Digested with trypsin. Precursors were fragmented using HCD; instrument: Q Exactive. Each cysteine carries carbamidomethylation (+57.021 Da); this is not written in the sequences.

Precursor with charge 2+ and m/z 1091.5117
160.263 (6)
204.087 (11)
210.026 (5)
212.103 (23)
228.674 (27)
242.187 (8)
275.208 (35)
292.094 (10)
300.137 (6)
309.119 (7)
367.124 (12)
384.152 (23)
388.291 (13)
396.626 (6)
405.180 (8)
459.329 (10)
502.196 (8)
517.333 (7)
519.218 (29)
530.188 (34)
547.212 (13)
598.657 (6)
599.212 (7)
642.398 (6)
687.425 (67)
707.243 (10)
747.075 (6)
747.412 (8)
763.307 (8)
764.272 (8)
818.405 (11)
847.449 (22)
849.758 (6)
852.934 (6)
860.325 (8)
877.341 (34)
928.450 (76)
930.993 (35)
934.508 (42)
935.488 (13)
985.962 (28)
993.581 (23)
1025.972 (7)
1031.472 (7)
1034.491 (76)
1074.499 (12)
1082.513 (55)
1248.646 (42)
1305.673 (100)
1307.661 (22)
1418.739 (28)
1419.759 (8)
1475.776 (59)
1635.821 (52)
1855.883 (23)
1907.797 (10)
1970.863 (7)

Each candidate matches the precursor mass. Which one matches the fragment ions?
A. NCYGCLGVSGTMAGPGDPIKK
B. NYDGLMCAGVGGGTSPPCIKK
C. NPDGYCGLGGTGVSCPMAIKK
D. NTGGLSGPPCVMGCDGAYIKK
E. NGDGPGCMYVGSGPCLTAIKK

C fits best. The counts of b and y ions that match are 4 for A, 4 for B, 22 for C, 4 for D and 5 for E.

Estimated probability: 99%
Annotation: 1305.673 [y13], 1034.491 [y20^2], 928.450 [y18^2], 687.425 [y6], 1475.776 [y15], 1082.513 [prec-18^2], 1635.821 [y16], 1248.646 [y12], 275.208 [y2], 530.188 [b5-17], 877.341 [b8], 519.218 [a5], 1418.739 [y14], 985.962 [y19^2], 212.103 [b2], 384.152 [b4], 1855.883 [y18], 847.449 [y7], 547.212 [b5], 388.291 [y3], 367.124 [b4-17], 818.405 [y16^2], 707.243 [b6], 459.329 [y4], 1907.797 [b19], 242.187 [int. IK], 764.272 [b7], 860.325 [b8-17], 309.119 [b3-18], 1025.972 [y20-17^2], 300.137 [int. PMA]